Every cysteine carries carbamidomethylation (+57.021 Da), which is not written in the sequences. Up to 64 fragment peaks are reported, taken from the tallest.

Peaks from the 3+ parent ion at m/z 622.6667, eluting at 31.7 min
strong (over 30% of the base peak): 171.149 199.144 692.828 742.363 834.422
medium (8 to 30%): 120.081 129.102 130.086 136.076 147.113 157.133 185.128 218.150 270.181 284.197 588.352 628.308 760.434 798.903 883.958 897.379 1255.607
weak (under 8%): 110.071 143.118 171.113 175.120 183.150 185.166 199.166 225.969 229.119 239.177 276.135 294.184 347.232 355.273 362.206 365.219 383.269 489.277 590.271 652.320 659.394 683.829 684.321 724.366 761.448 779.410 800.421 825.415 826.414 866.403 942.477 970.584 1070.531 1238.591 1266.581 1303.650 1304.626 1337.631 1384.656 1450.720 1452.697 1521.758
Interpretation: VVALVEGQQYREEFAK (confidence 0.99)
Modifications: none
Formula: C84H132N22O26
Monoisotopic mass: 1864.9683 Da
Mass error: +5.3 ppm
Bonds covered: 12 of 15
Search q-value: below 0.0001
Measured neutral mass: 1864.978 Da
Ions assigned: 120.08 is imm(F), 129.10 is y1-H2O, 130.09 is y1-NH3, 136.08 is imm(Y), 143.12 is int(VA-CO), 147.11 is y1, 157.13 is int(AL-CO), 171.11 is int(VA), 171.15 is a2, 185.13 is int(AL), 199.14 is b2, 218.15 is y2, 229.12 is int(VE), 270.18 is b3, 284.20 is int(VAL), 355.27 is a4, 365.22 is y3, 383.27 is b4, 628.31 is y10 2+, 683.83 is y11-H2O 2+, 684.32 is y11-NH3 2+, 692.83 is y11 2+, 742.36 is y12 2+, 779.41 is y6, 798.90 is y13 2+, 825.42 is y14-H2O 2+, 834.42 is y14 2+, 883.96 is y15 2+, 942.48 is y7, 1070.53 is y8, 1238.59 is y10-NH3, 1255.61 is y10, 1384.66 is y11

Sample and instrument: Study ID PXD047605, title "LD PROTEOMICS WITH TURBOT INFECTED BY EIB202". Sample organism: Scophthalmus maximus. Recorded for this sample: material: liver lipid droplets; time: 48 hours post-injection; treatment: PBS injection (control). Digestion protease: trypsin. The peptide ions were fragmented by HCD; the mass spectrometer was Q Exactive HF.